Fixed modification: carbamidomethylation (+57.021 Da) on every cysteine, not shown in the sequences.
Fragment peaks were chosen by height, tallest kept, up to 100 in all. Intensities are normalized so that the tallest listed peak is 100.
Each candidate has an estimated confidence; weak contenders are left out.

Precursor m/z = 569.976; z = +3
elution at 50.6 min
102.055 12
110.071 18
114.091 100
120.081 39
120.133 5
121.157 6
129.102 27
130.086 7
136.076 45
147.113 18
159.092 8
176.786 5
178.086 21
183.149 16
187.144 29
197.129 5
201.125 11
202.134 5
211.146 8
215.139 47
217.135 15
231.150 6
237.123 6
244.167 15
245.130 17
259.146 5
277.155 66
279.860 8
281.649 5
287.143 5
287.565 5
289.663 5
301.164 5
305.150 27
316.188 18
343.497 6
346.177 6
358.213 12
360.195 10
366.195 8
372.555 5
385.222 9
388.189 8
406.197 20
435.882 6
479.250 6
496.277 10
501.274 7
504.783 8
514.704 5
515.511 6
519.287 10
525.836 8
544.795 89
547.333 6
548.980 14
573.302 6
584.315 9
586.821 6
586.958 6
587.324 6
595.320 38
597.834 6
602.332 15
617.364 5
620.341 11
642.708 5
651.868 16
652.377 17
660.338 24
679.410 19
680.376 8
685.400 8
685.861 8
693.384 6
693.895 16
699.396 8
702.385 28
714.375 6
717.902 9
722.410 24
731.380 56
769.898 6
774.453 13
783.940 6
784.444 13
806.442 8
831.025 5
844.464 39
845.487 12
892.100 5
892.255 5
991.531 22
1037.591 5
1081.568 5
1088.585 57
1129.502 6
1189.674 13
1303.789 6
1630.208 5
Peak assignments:
y1+ +K	147.113
y5+	660.338
y6+ +A	731.380
y6++	366.195
y7+ +L	844.464
y8+ +F	991.531
y8++	496.277
y9+ +P	1088.585
y9++	544.795
y10++ +T	595.320
y11++ +L	651.868
y12++ +T	702.385
b2+ +[Acetyl]-VY	305.150
b3+ +T	406.197
b4+ +L	519.287
y1-H2O+	129.102
y1-NH3+	130.086
y12-H2O++	693.384
b2-H2O+	287.143
b3-H2O+	388.189
b4-H2O+	501.274
a1+	114.091
a2+	277.155
int(TL-CO)	187.144
int(TL-H2O)	197.129
int(TL)	215.139
int(PF-CO)	217.135
int(PF)	245.130
int(TLT)	316.188
int(TPF)	346.177
int(PFL)	358.213
int(YTLT)	479.250
Imm-E	102.055
Imm-F	120.081
Imm-Y	136.076
Interpretation: [Acetyl]-VYTLTPFLANNREK
Chance of being right: 99%
Close rivals: nothing close
PTMs: acetylation on the N-terminus | Formula: C78H122N20O23 | Share of listed intensity explained: 63% | Backbone bonds with an ion: 9 of 13

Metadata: The sample material stems from Homo sapiens. Protease: trypsin. The fragments were produced by HCD.